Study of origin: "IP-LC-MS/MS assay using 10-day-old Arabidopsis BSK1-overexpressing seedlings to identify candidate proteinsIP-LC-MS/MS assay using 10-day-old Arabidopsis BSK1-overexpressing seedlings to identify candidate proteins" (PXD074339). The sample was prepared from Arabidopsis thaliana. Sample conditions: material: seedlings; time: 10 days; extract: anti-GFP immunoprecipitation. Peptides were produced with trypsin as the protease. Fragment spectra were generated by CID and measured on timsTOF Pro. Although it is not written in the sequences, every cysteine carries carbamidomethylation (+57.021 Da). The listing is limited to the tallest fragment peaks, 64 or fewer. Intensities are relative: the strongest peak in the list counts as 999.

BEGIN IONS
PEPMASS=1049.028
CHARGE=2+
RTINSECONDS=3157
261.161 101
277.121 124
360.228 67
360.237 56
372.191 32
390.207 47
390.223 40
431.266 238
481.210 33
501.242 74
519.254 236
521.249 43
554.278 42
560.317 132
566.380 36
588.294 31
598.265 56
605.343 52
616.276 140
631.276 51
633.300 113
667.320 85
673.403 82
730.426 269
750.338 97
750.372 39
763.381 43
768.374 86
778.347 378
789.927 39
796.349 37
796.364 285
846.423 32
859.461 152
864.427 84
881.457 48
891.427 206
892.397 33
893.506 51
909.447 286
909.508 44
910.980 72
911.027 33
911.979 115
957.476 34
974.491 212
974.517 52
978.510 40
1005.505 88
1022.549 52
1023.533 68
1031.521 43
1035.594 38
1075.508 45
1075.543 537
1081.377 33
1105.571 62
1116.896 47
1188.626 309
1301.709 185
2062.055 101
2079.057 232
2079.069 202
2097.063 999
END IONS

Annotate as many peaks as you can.
261.161: y2, 360.228: y3, 431.266: y4, 560.317: y5, 673.403: y6, 730.426: y7, 859.461: y8, 974.491: y9, 1075.543: y10, 1188.626: y11, 1301.709: y12, 910.980: y16++, 277.121: b2, 390.207: b3, 519.254: b4, 633.300: b5, 796.364: b6, 909.447: b7, 957.476: y9-NH3, 372.191: b3-H2O, 501.242: b4-H2O, 616.276: b5-NH3, 778.347: b6-H2O, 891.427: b7-H2O, 1005.505: b8-NH3, 1105.571: b9-H2O, 881.457: a7, 2097.063: p

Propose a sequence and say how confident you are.
EFLENYLLTDEGLEAVNK
Match confidence: 99%
Other candidates: none